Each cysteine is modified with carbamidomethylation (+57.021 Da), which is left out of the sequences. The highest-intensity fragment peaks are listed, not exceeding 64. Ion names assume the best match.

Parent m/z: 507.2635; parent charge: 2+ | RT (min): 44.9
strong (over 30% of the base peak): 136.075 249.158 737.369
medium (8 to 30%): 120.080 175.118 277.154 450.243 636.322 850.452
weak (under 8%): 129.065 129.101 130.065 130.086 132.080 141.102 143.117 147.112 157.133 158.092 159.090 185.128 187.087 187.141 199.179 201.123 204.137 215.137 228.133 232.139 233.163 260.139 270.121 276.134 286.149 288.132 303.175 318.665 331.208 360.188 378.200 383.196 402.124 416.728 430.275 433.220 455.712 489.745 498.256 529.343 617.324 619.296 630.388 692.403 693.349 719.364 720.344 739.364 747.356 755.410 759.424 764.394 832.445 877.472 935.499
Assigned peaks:
- 175.118: y1
- 303.175: y2
- 450.243: y3
- 636.322: y4
- 318.665: y4^2+
- 737.369: y5
- 850.452: y6
- 277.154: b2
- 378.200: b3
- 158.092: y1-NH3
- 286.149: y2-NH3
- 433.220: y3-NH3
- 619.296: y4-NH3
- 719.364: y5-H2O
- 720.344: y5-NH3
- 832.445: y6-H2O
- 416.728: y6-H2O^2+
- 360.188: b3-H2O
- 249.158: a2
- 498.256: p-H2O^2+
- 187.141: LT-CO internal
- 215.137: LT internal
- 260.139: TW-CO internal
- 270.121: TW-H2O internal
- 276.134: FQ internal
- 288.132: TW internal
- 120.080: Imm-F
- 136.075: Imm-Y
- 159.090: Imm-W
Peptide matches: {"YLTWFQR": "very strong"}
Formula: C50H68N12O11; Theoretical neutral mass: 1012.5131 Da; Explained intensity: 83%; Bond coverage: 6 of 6; Protein: Not3 domain-containing protein (ntl-3, G5EFX8); Position in protein: 650-656; Species: Caenorhabditis elegans; Precursor neutral mass: 1012.512 Da

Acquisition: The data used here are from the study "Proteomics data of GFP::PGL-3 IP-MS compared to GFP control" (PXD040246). Organism: Caenorhabditis elegans. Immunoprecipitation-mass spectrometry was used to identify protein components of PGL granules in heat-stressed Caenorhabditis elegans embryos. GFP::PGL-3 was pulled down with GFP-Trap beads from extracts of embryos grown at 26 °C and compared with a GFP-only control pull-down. Experimental condition: material: embryos; treatment: heat stress (26 °C); extract: GFP-Trap immunoprecipitation. Protease: trypsin. Fragmentation by HCD; spectra measured on Orbitrap Exploris 480.